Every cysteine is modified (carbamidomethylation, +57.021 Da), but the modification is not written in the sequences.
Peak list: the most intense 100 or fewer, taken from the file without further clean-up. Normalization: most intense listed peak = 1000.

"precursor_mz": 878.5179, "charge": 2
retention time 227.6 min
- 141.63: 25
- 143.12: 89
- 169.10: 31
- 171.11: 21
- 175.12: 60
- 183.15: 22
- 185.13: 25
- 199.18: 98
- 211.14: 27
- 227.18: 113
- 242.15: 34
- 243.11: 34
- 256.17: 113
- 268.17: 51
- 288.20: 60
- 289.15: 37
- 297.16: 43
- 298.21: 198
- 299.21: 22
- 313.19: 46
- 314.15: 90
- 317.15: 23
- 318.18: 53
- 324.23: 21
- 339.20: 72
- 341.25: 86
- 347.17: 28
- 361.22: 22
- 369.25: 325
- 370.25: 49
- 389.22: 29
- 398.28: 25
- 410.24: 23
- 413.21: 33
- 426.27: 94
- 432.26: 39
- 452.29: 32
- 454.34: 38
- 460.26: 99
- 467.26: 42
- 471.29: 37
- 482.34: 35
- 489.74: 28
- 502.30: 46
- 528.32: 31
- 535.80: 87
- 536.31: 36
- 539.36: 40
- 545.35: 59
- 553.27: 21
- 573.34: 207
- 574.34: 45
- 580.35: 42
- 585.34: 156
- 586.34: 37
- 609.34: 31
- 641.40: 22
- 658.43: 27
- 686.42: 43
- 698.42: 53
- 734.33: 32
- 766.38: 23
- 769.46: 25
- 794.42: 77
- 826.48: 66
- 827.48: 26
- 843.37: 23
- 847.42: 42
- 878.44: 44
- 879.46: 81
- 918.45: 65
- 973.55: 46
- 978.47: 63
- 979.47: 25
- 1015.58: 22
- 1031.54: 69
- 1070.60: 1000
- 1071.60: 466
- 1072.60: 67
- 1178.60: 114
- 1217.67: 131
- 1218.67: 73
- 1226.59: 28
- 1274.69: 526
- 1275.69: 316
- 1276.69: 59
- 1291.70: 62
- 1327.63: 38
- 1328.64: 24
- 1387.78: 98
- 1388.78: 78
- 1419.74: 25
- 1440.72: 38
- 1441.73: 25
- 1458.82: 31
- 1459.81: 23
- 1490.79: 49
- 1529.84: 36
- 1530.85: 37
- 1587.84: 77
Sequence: LIAAIGFPFGALPAELR, 0.90
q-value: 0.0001 | Observed mass: 1755.021 Da
Fragment assignments:
m/z 143.12: internal IG-CO
m/z 169.10: internal PA
m/z 171.11: internal IG
m/z 175.12: y1
m/z 183.15: internal LP-CO
m/z 185.13: internal IA
m/z 199.18: a2
m/z 211.14: internal LP
m/z 227.18: b2
m/z 242.15: internal AIG
m/z 256.17: internal IAA
m/z 288.20: y2
m/z 298.21: b3
m/z 299.21: b3 M+1
m/z 313.19: internal AAIG
m/z 318.18: internal IGF
m/z 339.20: internal GALP
m/z 341.25: a4
m/z 369.25: b4
m/z 370.25: b4 M+1
m/z 389.22: internal AIGF
m/z 454.34: a5
m/z 482.34: b5
m/z 535.80: y10^2
m/z 536.31: y10^2 M+1
m/z 539.36: b6
m/z 585.34: y5
m/z 586.34: y5 M+1
m/z 609.34: y11^2
m/z 658.43: a7
m/z 686.42: b7
m/z 698.42: y6
m/z 769.46: y7
m/z 826.48: y8
m/z 827.48: y8 M+1
m/z 973.55: y9
m/z 1070.60: y10
m/z 1071.60: y10 M+1
m/z 1072.60: y10 M+2
m/z 1217.67: y11
m/z 1218.67: y11 M+1
m/z 1274.69: y12
m/z 1275.69: y12 M+1
m/z 1276.69: y12 M+2
m/z 1387.78: y13
m/z 1388.78: y13 M+1
m/z 1458.82: y14
m/z 1459.81: y14 M+1
m/z 1529.84: y15
m/z 1530.85: y15 M+1

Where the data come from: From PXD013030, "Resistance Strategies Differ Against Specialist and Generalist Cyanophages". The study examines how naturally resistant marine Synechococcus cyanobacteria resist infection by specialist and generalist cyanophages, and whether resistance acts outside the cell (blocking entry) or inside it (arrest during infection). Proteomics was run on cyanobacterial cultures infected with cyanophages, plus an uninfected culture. Recorded for this sample: organism: Synechococcus; treatment: cyanophage infection. Proteins were digested with trypsin. The instrument was Q Exactive, and the fragmentation method was HCD.